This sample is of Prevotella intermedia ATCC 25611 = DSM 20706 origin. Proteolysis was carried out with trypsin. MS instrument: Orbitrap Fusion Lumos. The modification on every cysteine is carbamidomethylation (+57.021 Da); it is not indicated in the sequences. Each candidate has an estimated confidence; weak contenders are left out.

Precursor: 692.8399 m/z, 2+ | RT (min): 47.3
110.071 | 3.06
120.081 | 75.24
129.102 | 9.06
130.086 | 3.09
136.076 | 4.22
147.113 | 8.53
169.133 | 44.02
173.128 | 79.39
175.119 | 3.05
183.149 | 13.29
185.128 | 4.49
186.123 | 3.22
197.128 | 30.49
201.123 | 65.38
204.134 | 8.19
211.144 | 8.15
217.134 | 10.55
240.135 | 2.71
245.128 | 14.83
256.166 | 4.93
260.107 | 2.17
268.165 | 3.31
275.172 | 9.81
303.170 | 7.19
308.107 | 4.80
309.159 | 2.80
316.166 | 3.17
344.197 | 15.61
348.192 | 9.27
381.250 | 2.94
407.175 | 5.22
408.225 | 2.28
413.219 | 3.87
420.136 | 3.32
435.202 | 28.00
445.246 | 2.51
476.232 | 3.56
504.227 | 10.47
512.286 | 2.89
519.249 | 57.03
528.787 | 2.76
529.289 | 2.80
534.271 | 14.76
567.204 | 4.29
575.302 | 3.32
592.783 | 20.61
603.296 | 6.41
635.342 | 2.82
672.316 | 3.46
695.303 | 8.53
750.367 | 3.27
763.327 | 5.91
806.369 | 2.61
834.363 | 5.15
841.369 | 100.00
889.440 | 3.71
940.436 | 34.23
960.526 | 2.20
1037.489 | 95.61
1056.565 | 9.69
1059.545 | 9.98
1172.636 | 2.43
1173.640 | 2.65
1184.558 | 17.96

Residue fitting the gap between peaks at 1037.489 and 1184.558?
Observed 147.069, residue mass 147.068, matched to phenylalanine (F).

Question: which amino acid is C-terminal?
Residue: lysine (K).

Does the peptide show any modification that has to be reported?
Modifications to report: none.

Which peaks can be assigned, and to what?
imm F (120.081), y1-H2O (129.102), y1-NH3 (130.086), y1 (147.113), internal PV-CO (169.133), a2 (173.128), y2-H2O (186.123), internal PV (197.128), b2 (201.123), y2 (204.134), internal FP-CO (217.134), internal FP (245.128), internal CV (260.107), y3 (275.172), internal FC (308.107), internal FPV (344.197), b3 (348.192), internal VFC (407.175), internal CVC (420.136), y4 (435.202), b4 (445.246), internal PVFC (504.227), y9 2+ (519.249), y5 (534.271), internal FCVC (567.204), y10 2+ (592.783), internal PVFCV (603.296), internal PVFCVC (763.327), y7 (841.369), y8 (940.436), y9 (1037.489), y10 (1184.558)

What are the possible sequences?
SIFPVFCVCAGK
Estimated confidence: 99%

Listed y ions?
y1, y2, y3, y4, y5, y7, y8, y9 and y10.

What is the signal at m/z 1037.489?
The ion y9 gives the peak at m/z 1037.489; it corresponds to the last 9 residues (PVFCVCAGK), charge 1+.